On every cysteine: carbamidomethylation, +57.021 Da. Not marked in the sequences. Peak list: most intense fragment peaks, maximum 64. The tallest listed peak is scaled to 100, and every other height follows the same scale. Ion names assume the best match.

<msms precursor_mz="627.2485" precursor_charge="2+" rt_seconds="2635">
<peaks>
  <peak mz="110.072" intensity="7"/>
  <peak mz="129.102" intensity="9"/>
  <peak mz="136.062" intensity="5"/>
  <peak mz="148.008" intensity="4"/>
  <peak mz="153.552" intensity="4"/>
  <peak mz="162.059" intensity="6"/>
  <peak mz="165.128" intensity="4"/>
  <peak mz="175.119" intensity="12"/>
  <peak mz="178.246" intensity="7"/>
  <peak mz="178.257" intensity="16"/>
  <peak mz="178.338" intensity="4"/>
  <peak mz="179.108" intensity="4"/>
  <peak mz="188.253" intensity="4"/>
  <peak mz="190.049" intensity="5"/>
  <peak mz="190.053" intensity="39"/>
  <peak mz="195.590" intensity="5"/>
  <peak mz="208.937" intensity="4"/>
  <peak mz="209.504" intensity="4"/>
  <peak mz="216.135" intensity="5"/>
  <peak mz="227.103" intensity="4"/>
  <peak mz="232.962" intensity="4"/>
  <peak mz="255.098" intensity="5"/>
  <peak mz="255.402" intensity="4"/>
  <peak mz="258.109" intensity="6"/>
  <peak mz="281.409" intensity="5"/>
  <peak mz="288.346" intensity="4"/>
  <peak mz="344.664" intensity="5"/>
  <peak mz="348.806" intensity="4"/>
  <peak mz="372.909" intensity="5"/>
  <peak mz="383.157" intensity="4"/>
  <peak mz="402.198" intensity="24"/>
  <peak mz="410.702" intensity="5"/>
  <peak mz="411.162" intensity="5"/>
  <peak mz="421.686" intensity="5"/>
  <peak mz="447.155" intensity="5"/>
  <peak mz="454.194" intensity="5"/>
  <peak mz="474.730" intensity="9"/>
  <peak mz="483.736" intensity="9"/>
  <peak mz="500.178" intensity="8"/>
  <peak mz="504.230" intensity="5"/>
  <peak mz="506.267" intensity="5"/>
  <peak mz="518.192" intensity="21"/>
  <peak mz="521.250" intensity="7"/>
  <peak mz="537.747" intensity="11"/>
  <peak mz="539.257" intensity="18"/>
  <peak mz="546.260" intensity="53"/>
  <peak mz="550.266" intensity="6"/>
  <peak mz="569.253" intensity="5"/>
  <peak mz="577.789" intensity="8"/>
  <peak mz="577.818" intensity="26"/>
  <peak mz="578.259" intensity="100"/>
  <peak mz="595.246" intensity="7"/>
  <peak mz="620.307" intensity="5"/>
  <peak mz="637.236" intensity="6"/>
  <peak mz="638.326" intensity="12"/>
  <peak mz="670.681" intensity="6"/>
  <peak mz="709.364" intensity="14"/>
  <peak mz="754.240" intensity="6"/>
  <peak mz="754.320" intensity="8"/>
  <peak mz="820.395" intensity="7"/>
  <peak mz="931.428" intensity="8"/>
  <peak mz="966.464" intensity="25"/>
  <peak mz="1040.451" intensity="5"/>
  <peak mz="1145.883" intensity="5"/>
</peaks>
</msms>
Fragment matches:
m/z 500.178: y4
m/z 637.236: y5
m/z 190.053: b1
m/z 447.155: b3
m/z 518.192: b4
m/z 754.320: b6
m/z 129.102: y1-18
m/z 216.135: y2-98
m/z 402.198: y4-98
m/z 539.257: y5-98
m/z 638.326: y6-98
m/z 709.364: y7-98
m/z 966.464: y9-98
m/z 483.736: y9-98^2+
m/z 255.098: b2-64
m/z 383.157: b3-64
m/z 454.194: b4-64
m/z 162.059: a1
m/z 578.259: parent-98^2+
m/z 595.246: parent-64^2+
m/z 258.109: int(EQ)
m/z 110.072: H immonium
Peptide matches:
1) [Acetyl]-M[Oxidation]EQAVHGES[Phospho]K: 99%
PTMs: acetylation on the N-terminus, oxidation on M1 and phosphorylation on S9; Explained intensity: 52%; Cleavages seen: 5 of 9; Source protein: Sterol-4-alpha-carboxylate 3-dehydrogenase, decarboxylating (Nsdhl, Q9R1J0); Protein's organism: Mus musculus; Residues the ladder does not order: E2-Q3, G7-K10

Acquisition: This one is from Mus musculus. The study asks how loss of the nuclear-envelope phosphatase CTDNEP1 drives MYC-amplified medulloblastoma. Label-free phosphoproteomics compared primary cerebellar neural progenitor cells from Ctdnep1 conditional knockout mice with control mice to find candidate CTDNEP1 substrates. Recorded for this sample: material: cerebellar neural progenitor cells (primary culture); extract: phosphopeptides. Cleavage enzyme: trypsin. The instrument was LTQ Orbitrap Elite.